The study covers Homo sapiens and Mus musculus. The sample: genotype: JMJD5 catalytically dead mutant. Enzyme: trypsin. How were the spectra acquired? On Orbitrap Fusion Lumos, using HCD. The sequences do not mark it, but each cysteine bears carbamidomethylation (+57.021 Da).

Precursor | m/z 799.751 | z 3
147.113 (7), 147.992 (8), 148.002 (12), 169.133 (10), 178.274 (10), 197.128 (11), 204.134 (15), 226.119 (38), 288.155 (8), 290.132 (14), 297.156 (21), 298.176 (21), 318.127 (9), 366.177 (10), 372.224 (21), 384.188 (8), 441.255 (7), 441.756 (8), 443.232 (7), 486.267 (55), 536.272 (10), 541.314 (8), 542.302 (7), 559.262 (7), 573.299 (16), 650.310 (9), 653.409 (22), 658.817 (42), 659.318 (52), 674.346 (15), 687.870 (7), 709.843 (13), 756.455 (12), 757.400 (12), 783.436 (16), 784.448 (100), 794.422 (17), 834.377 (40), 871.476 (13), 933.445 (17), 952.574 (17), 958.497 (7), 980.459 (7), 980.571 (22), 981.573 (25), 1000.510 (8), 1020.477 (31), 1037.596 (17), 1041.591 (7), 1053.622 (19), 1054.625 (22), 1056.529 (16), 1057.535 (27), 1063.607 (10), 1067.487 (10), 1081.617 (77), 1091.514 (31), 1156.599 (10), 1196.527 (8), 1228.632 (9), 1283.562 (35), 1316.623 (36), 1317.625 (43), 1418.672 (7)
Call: AIRQALMPVTPQASVCTSPGQGK
Match confidence: confident
Competing matches: none in contention
Monoisotopic mass: 2396.2304 Da
Share of listed intensity explained: 70%
Bonds covered: 14 of 22
Order not fixed by the main ion series: A1-L6, P11-Q12, P19-Q21
Fragment matches: 147.113 y1, 204.134 y2, 486.267 y5, 573.299 y6, 674.346 y7, 834.377 y8, 933.445 y9, 1020.477 y10, 1091.514 y11, 1316.623 y13, 658.817 y13(2+), 653.409 b6, 784.448 b7, 441.255 b8(2+), 980.571 b9, 1081.617 b10, 541.314 b10(2+), 650.310 y13-NH3(2+), 1063.607 b10-H2O, 756.455 a7, 952.574 a9, 1053.622 a10, 169.133 internal-PV-CO, 197.128 internal-PV, 226.119 internal-PQ, 297.156 internal-PQA, 298.176 internal-PVT, 384.188 internal-PQAS, 441.756 b8(2+) 13C, 659.318 y13(2+) 13C, 981.573 b9 13C, 1054.625 a10 13C, 1317.625 y13 13C